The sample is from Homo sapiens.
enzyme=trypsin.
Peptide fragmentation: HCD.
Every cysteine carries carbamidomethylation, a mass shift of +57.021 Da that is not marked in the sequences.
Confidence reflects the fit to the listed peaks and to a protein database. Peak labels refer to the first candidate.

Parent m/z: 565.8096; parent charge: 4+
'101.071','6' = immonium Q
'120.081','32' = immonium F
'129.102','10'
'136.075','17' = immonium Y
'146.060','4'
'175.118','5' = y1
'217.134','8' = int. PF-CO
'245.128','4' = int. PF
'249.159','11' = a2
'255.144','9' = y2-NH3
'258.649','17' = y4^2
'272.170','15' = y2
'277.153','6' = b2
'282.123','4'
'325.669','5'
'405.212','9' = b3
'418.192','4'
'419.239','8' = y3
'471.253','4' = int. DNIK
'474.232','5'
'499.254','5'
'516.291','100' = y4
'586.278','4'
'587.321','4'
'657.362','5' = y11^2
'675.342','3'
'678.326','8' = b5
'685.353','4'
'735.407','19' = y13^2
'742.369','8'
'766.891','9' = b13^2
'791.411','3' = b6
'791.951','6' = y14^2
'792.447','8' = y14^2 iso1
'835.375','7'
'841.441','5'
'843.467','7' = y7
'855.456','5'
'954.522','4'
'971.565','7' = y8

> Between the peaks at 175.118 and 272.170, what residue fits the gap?
Between the peaks lies a gap of 97.052, matching proline (P), for which the residue mass is 97.053.

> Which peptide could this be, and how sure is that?
YLQCILGVDNIKDVIPFPR - confident

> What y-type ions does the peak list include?
y1, y2, y3, y4, y7, y8, y11, y13 and y14.

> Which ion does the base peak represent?
m/z 516.291: y4, the last 4 residues (PFPR), charge 1+.